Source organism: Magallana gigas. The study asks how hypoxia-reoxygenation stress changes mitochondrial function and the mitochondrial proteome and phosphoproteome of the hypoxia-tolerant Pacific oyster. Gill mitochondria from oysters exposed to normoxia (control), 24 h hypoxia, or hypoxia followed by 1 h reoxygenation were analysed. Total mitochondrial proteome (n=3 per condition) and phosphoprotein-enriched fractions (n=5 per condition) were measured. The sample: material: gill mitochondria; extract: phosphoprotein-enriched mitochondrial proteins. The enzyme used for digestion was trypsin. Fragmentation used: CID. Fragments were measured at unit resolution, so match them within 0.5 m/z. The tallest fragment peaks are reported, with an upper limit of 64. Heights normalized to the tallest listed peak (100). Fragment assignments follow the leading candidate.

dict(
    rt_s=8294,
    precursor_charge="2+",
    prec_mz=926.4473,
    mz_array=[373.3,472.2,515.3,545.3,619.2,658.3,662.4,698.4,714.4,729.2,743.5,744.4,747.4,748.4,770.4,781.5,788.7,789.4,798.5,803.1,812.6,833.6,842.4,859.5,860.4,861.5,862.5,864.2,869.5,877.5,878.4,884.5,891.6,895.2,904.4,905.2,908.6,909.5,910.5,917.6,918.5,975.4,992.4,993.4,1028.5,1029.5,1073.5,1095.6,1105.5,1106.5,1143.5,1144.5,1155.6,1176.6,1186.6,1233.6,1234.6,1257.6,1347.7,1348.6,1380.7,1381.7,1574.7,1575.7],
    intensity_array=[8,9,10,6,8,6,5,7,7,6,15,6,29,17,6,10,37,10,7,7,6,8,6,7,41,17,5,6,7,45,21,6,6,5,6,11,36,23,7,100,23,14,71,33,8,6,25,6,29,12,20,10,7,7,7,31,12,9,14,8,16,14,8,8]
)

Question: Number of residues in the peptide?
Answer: Length: 18 residues.

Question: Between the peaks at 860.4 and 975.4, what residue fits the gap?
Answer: Peak-to-peak difference 115.0; matches aspartate (D), residue mass 115.0.

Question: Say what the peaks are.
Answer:
b3	373.3
b4	472.2
b5	619.2
b6-H2O	658.3
b7-H2O	729.2
b7	747.4
b7 isotope	748.4
y16++	833.6
b8-H2O	842.4
y9-H2O	859.5
b8	860.4
b8 isotope	861.5
y9	877.5
y9 isotope	878.4
precursor-H2O++	917.6
b9	975.4
y10	992.4
y10 isotope	993.4
y11	1105.5
y11 isotope	1106.5
y12	1176.6
y13	1233.6
y13 isotope	1234.6
y14	1380.7
y14 isotope	1381.7
b16	1574.7
b16 isotope	1575.7

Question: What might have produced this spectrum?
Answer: DAWVFGAIDPSSGTAVMK
Confidence in the match: 0.99

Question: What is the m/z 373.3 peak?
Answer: m/z 373.3 is assigned as b3, that is, the first 3 residues (DAW), charge 1+.

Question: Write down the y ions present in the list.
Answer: y9, y10, y11, y12, y13, y14 and y16.